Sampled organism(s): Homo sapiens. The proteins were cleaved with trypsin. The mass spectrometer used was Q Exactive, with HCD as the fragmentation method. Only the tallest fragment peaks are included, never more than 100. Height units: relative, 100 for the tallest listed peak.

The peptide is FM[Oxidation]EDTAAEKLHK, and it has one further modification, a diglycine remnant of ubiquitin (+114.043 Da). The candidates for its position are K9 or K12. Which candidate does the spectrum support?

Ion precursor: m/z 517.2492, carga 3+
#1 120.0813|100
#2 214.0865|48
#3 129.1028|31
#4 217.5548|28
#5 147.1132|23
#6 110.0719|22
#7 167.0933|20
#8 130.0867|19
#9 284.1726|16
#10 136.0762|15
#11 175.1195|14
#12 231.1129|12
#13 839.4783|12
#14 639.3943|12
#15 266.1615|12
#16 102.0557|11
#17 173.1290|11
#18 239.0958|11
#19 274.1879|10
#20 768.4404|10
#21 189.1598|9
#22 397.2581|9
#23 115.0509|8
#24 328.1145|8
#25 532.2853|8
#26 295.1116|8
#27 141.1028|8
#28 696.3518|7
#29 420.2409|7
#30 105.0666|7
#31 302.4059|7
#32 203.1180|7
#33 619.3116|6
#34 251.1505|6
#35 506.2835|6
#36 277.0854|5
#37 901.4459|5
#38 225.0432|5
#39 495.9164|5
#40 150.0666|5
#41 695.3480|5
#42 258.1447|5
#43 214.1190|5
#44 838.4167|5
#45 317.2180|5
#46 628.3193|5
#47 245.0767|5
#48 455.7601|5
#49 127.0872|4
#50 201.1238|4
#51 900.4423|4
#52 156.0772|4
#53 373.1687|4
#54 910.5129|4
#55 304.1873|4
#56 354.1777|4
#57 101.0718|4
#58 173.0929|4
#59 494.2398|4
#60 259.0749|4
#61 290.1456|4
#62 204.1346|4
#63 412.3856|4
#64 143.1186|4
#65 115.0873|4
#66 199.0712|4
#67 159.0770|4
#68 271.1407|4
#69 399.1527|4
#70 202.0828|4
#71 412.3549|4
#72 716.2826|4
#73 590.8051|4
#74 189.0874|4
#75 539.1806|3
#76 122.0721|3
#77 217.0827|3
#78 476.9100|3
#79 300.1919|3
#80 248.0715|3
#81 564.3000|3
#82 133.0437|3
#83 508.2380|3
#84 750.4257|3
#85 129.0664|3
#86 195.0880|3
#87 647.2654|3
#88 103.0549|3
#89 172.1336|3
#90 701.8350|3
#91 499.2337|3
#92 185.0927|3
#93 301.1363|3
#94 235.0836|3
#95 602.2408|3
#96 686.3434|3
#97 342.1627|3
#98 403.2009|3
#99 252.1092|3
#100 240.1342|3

The modification must be on K9, not on K12, to fit y1 at 147.1132, y2 at 284.1726 and y3 at 397.2581. Site assignment: K9 (FM[Oxidation]EDTAAEK[GG]LHK).

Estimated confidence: 99%
Labelled peaks:
mz,ion
120.0813,imm(F)
129.1028,y1-H2O
147.1132,y1
110.0719,imm(H)
130.0867,y1-NH3
284.1726,y2
231.1129,b2-CH4SO
839.4783,y6
639.3943,y4
266.1615,y2-H2O
102.0557,imm(E)
768.4404,y5
397.2581,y3
295.1116,b2
420.2409,y6++
619.3116,y10-H2O++
506.2835,y8++
495.9164,prec-CH4SO+++
628.3193,y10++
455.7601,y7++
910.5129,y7
539.1806,b4
750.4257,y5-H2O
647.2654,b6-CH4SO
701.8350,y11++